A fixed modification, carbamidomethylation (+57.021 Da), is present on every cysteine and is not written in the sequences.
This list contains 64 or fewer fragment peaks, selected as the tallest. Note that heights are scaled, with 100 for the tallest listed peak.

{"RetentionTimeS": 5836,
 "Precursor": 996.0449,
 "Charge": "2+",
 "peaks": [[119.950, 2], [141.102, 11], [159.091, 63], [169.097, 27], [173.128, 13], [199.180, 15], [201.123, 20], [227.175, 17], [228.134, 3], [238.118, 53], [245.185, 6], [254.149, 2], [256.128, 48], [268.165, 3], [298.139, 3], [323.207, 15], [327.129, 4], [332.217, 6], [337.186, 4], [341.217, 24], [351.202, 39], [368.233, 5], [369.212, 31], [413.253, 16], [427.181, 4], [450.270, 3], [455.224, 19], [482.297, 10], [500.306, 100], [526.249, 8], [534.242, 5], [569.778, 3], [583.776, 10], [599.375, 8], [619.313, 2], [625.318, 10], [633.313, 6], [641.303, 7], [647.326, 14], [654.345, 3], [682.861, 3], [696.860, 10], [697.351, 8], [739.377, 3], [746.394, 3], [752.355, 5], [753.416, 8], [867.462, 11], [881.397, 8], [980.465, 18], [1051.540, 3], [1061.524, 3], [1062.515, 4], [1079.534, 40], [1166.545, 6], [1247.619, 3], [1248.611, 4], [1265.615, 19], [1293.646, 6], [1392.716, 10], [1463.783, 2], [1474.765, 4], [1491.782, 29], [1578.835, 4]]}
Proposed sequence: LIWPDNKPAEEVVPASIL (prob. 99%)
Elemental formula: C93H147N21O27
Precursor error: -1.1 ppm
Explained intensity: 59%
Bonds covered: 8 of 17
Order taken from the database: P4-N6, K7-E11, P14-A15
Assignments: 159.09 -> immonium W; 199.18 -> a2; 227.18 -> b2; 238.12 -> internal-PAS-H2O; 245.19 -> y2; 256.13 -> internal-PAS; 268.17 -> internal-VPA; 298.14 -> internal-PAE; 327.13 -> internal-PDN; 332.22 -> y3; 369.21 -> internal-PASI; 413.25 -> b3; 427.18 -> internal-PAEE; 455.22 -> internal-PDNK; 482.30 -> y5-H2O; 500.31 -> y5; 526.25 -> internal-PAEEV; 599.38 -> y6; 625.32 -> internal-PAEEVV; 647.33 -> b11 2+; 696.86 -> b12 2+; 739.38 -> b6; 746.39 -> b13 2+; 1293.65 -> b11; 1392.72 -> b12; 1463.78 -> y14-H2O; 1474.77 -> b13-NH3; 1491.78 -> b13; 1578.84 -> y15

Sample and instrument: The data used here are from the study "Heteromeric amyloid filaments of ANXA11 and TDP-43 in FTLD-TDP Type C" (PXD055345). The material is from Homo sapiens. Experimental condition: material: prefrontal cortex, sarkosyl-insoluble filament extract; clinical group: FTLD-TDP type C; extract: sarkosyl-insoluble, chymotrypsin digest; fraction: 1. Protein cleavage by chymotrypsin. The peptide ions were fragmented by HCD; the mass spectrometer was Q Exactive Plus.